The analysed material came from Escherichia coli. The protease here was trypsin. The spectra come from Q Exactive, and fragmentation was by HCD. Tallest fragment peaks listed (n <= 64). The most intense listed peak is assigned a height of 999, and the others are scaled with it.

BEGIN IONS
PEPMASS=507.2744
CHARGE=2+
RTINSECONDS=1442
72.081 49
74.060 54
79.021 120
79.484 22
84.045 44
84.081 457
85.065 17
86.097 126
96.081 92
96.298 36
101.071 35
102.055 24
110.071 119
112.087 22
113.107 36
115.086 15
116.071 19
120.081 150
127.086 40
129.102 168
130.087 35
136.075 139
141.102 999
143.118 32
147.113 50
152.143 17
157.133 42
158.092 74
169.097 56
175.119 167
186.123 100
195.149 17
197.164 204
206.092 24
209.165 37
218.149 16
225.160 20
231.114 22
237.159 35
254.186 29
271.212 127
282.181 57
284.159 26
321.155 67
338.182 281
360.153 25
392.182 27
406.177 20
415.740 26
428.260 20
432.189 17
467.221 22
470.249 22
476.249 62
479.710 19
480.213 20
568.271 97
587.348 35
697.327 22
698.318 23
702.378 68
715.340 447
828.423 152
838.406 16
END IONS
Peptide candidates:
* (+57.02)-KIFTEYR (moderate)
* K(+57.02)IFTEYR (very low)
Localization is not certain.
Protein match: Formate acetyltransferase 1 (pflB, P09373) | Organism: Escherichia coli | Precursor neutral mass: 1012.534 Da
Fragment matches (best match):
  84.081 imm. K-NH3
  715.340 y5
  338.182 y2
  175.119 y1
  828.423 y6
  120.081 imm. F
  136.075 imm. Y
  271.212 a2
  86.097 imm. L/I
  186.123 b1
  568.271 y4
  158.092 y1-NH3
  321.155 y2-NH3
  282.181 b2-NH3
  74.060 imm. T
  84.045 imm. E-H2O
  102.055 imm. E
  698.318 y5-NH3
  467.221 y3
  112.087 imm. R-NH3
  697.327 y5-H2O
  428.260 b3-H2O